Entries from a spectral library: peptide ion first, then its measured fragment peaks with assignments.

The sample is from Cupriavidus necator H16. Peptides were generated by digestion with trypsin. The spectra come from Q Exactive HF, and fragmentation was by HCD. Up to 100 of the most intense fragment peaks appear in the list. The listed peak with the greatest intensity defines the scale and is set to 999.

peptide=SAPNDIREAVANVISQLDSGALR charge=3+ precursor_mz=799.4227
175.119, Intensität 75 (y1)
185.165, Intensität 26
186.088, Intensität 62 (int(AN))
186.124, Intensität 35 (int(NV-CO))
201.124, Intensität 39 (int(IS))
212.103, Intensität 27 (int(PN))
214.119, Intensität 45 (int(NV))
216.098, Intensität 70 (int(SQ))
228.135, Intensität 18 (a3)
285.156, Intensität 72 (int(VAN))
288.203, Intensität 30 (y2)
304.216, Intensität 23
327.130, Intensität 74 (int(PND))
327.203, Intensität 17 (int(NVI))
329.182, Intensität 24 (int(ISQ))
359.240, Intensität 30 (y3)
398.701, Intensität 41
416.262, Intensität 66 (y4)
421.230, Intensität 37 (y8-H2O²⁺)
448.235, Intensität 78
473.751, Intensität 24 (y9²⁺)
477.736, Intensität 52 (b9²⁺)
483.754, Intensität 72
503.294, Intensität 258 (y5)
513.271, Intensität 17
515.331, Intensität 27
518.265, Intensität 30 (b10-H2O²⁺)
527.270, Intensität 77 (b10²⁺)
532.263, Intensität 34
540.776, Intensität 419
553.783, Intensität 29 (b11-H2O²⁺)
562.789, Intensität 77 (b11²⁺)
567.799, Intensität 25
576.316, Intensität 37
590.310, Intensität 166
597.298, Intensität 27
602.655, Intensität 115
605.813, Intensität 26
610.804, Intensität 34 (b12-H2O²⁺)
611.303, Intensität 49 (b12-NH3²⁺)
618.321, Intensität 380 (y6)
619.810, Intensität 174 (b12²⁺)
624.340, Intensität 35
646.842, Intensität 21
655.848, Intensität 17
660.339, Intensität 24 (b13-H2O²⁺)
660.833, Intensität 37 (b13-NH3²⁺)
669.345, Intensität 163 (b13²⁺)
717.382, Intensität 35
731.405, Intensität 310 (y7)
796.396, Intensität 39
841.450, Intensität 23 (y8-H2O)
842.442, Intensität 35 (y8-NH3)
849.376, Intensität 19
852.368, Intensität 19
853.488, Intensität 19
854.953, Intensität 52
859.463, Intensität 212 (y8)
883.427, Intensität 17 (b8)
895.467, Intensität 58
903.480, Intensität 136
913.368, Intensität 18
928.487, Intensität 30 (y9-H2O)
929.474, Intensität 65 (y9-NH3)
946.496, Intensität 999 (y9)
951.433, Intensität 30
954.464, Intensität 79 (b9)
957.038, Intensität 26
966.496, Intensität 61
983.486, Intensität 17
998.500, Intensität 25
1025.539, Intensität 29 (a10)
1026.530, Intensität 20
1041.577, Intensität 25 (y10-H2O)
1042.561, Intensität 43 (y10-NH3)
1053.533, Intensität 134 (b10)
1059.580, Intensität 588 (y10)
1064.520, Intensität 26
1069.555, Intensität 40
1071.569, Intensität 21
1077.453, Intensität 21
1080.544, Intensität 90
1096.573, Intensität 17 (a11)
1097.569, Intensität 17 (a11 13C)
1111.085, Intensität 29 (y21-NH3²⁺)
1119.596, Intensität 84 (y21²⁺)
1124.571, Intensität 117 (b11)
1140.572, Intensität 33
1158.652, Intensität 47 (y11)
1179.613, Intensität 55
1224.516, Intensität 24
1238.613, Intensität 212 (b12)
1272.692, Intensität 46 (y12)
1278.615, Intensität 55
1292.688, Intensität 18
1309.685, Intensität 49 (a13)
1337.681, Intensität 149 (b13)
1343.728, Intensität 36 (y13)
1450.767, Intensität 54 (b14)
1537.798, Intensität 18 (b15)
Posterior probability: 99%

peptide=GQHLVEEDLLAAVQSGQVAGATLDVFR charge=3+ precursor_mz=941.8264
201.123, Intensität 238 (int(VE-CO))
212.103, Intensität 64
216.098, Intensität 43 (int(QS))
228.134, Intensität 78 (int(VQ))
229.119, Intensität 46 (int(VE))
243.134, Intensität 47
272.176, Intensität 61
273.120, Intensität 62 (int(QSG))
300.171, Intensität 206
322.187, Intensität 79 (y2)
323.147, Intensität 57 (b3)
327.130, Intensität 87
342.203, Intensität 38 (int(LVE))
399.239, Intensität 136
401.178, Intensität 46 (int(QSGQ))
421.255, Intensität 131 (y3)
436.230, Intensität 76 (b4)
474.268, Intensität 78
483.221, Intensität 37
500.246, Intensität 40
511.251, Intensität 104 (b9²⁺)
535.299, Intensität 69 (b5)
536.281, Intensität 87 (y4)
546.770, Intensität 60
567.792, Intensität 148 (b10²⁺)
582.285, Intensität 54
588.240, Intensität 46
600.335, Intensität 67
603.312, Intensität 212 (b11²⁺)
638.832, Intensität 127 (b12²⁺)
649.370, Intensität 54 (y5)
651.792, Intensität 51
664.336, Intensität 50 (b6)
687.310, Intensität 86
688.370, Intensität 40 (b13²⁺)
699.860, Intensität 217
701.320, Intensität 42
719.850, Intensität 42
750.414, Intensität 188 (y6)
753.377, Intensität 37
757.375, Intensität 39
793.385, Intensität 51 (b7)
800.394, Intensität 52
821.454, Intensität 106 (y7)
825.447, Intensität 63
840.908, Intensität 49
856.458, Intensität 48
859.423, Intensität 45
865.100, Intensität 193
865.433, Intensität 423
878.474, Intensität 622 (y8)
896.954, Intensität 37
897.455, Intensität 63
908.410, Intensität 114 (b8)
913.449, Intensität 77
920.395, Intensität 38
934.976, Intensität 39
939.486, Intensität 62
949.509, Intensität 999 (y9)
953.496, Intensität 64
953.996, Intensität 125
1003.535, Intensität 43
1021.496, Intensität 293 (b9)
1048.579, Intensität 315 (y10)
1060.528, Intensität 119
1061.055, Intensität 38
1092.531, Intensität 50
1106.577, Intensität 37 (a10)
1131.551, Intensität 108
1134.090, Intensität 43
1134.581, Intensität 287 (b10)
1151.559, Intensität 66
1159.612, Intensität 37 (y11-NH3)
1163.582, Intensität 46
1176.638, Intensität 119 (y11)
1191.598, Intensität 94
1203.507, Intensität 38
1205.618, Intensität 240 (b11)
1233.659, Intensität 317 (y12)
1248.619, Intensität 52
1276.655, Intensität 293 (b12)
1297.144, Intensität 65
1297.648, Intensität 136
1302.552, Intensität 58
1320.691, Intensität 394 (y13)
1350.657, Intensität 39
1351.654, Intensität 46
1375.723, Intensität 199 (b13)
1398.713, Intensität 215
1401.633, Intensität 58
1417.693, Intensität 40
1430.739, Intensität 44 (y14-H2O)
1431.724, Intensität 101 (y14-NH3)
1437.680, Intensität 53
1438.687, Intensität 85
1448.750, Intensität 231 (y14)
1503.772, Intensität 43 (b14)
1513.741, Intensität 47
1547.816, Intensität 74 (y15)
1618.854, Intensität 38 (y16)
Posterior probability: 99%

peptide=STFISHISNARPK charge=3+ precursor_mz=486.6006
102.056, Intensität 57
103.927, Intensität 39
110.072, Intensität 346 (Imm-H)
116.071, Intensität 627
120.081, Intensität 826 (Imm-F)
121.939, Intensität 35
129.102, Intensität 241 (y1-H2O)
130.086, Intensität 72 (y1-NH3)
130.397, Intensität 38
133.086, Intensität 58
136.076, Intensität 198
141.485, Intensität 45
143.082, Intensität 487
147.113, Intensität 85 (y1)
152.763, Intensität 34
157.338, Intensität 33
161.092, Intensität 614 (a2)
163.825, Intensität 33
171.077, Intensität 50 (b2-H2O)
175.119, Intensität 47
180.077, Intensität 77
189.087, Intensität 445 (b2)
207.090, Intensität 39 (int(SH-H2O))
208.072, Intensität 78
210.806, Intensität 347
210.818, Intensität 90
221.129, Intensität 71
225.098, Intensität 319 (int(SH))
233.165, Intensität 306 (int(FI-CO))
244.166, Intensität 142 (y2)
251.150, Intensität 50 (int(HI))
261.159, Intensität 71 (int(FI))
295.104, Intensität 87
299.317, Intensität 35
304.218, Intensität 36
318.144, Intensität 82 (b3-H2O)
338.182, Intensität 203 (int(ISH))
366.177, Intensität 40
367.441, Intensität 35
387.681, Intensität 39
445.722, Intensität 80
451.268, Intensität 55 (int(ISHI))
453.250, Intensität 46 (y8-NH3²⁺)
454.726, Intensität 159
461.765, Intensität 304 (y8²⁺)
477.722, Intensität 76
480.933, Intensität 45
496.773, Intensität 85
505.280, Intensität 771 (y9²⁺)
561.823, Intensität 456 (y10²⁺)
579.277, Intensität 41
580.236, Intensität 140
585.349, Intensität 75 (y5)
616.324, Intensität 41
626.850, Intensität 48 (y11-NH3²⁺)
635.357, Intensität 999 (y11²⁺)
638.556, Intensität 37
672.380, Intensität 877 (y6)
678.350, Intensität 38
679.308, Intensität 54
685.882, Intensität 153 (y12²⁺)
765.381, Intensität 44
785.462, Intensität 368 (y7)
857.579, Intensität 41
873.413, Intensität 45
911.386, Intensität 44
1009.549, Intensität 284 (y9)
1260.307, Intensität 39
Posterior probability: 99%

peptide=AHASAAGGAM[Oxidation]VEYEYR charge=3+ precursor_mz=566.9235
118.686, Intensität 95
120.082, Intensität 104
129.102, Intensität 222
133.086, Intensität 137
136.076, Intensität 220 (Imm-Y)
153.979, Intensität 94
175.120, Intensität 435 (y1)
209.103, Intensität 407 (b2)
210.127, Intensität 979
210.140, Intensität 298
263.589, Intensität 112
321.155, Intensität 135 (y2-NH3)
338.183, Intensität 397 (y2)
340.455, Intensität 94
356.885, Intensität 87
372.875, Intensität 95
421.185, Intensität 114 (b10²⁺)
434.696, Intensität 124
506.304, Intensität 112
534.302, Intensität 209
584.712, Intensität 182
586.794, Intensität 116
623.291, Intensität 436 (b8)
630.289, Intensität 628 (y4)
694.327, Intensität 999 (b9)
759.332, Intensität 948 (y5)
841.364, Intensität 204 (b10)
858.395, Intensität 773 (y6)
Posterior probability: 99%